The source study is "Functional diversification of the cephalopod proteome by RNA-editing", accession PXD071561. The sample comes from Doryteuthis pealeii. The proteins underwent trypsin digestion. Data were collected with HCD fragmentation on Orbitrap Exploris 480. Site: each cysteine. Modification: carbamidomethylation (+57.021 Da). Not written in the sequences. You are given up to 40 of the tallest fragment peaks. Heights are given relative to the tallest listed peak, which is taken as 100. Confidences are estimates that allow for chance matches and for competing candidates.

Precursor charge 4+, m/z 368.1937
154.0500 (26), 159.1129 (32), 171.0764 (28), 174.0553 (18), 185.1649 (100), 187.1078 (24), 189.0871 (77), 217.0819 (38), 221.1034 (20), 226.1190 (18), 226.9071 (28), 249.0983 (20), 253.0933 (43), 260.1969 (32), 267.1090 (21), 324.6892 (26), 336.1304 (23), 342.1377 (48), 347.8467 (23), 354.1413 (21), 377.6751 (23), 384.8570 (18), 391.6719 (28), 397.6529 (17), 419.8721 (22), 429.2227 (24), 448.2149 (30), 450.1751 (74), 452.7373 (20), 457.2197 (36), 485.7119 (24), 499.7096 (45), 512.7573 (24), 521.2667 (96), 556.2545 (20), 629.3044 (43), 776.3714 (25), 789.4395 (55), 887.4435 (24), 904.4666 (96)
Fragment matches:
| m/z | ion |
|---|---|
| 185.1649 | a2 |
| 904.4666 | y7 |
| 521.2667 | y8^2 |
| 789.4395 | y6 |
| 629.3044 | y10^2 |
| 260.1969 | y2 |
| 512.7573 | y8-NH3^2 |
| 887.4435 | y7-NH3 |
| 336.1304 | SEH-H2O internal |
| 347.8467 | y8^3 |
| 419.8721 | y10^3 |
| 354.1413 | SEH internal |
| 452.7373 | y7^2 |
| 556.2545 | b9^2 |
Best candidate: LVSEHDNCRVLK (almost certain, 99%)
Modified residues: only the fixed ones
Molecular formula: C61H104N20O20S
Share of listed intensity explained: 43%
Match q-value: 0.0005
Measured neutral mass: 1468.746 Da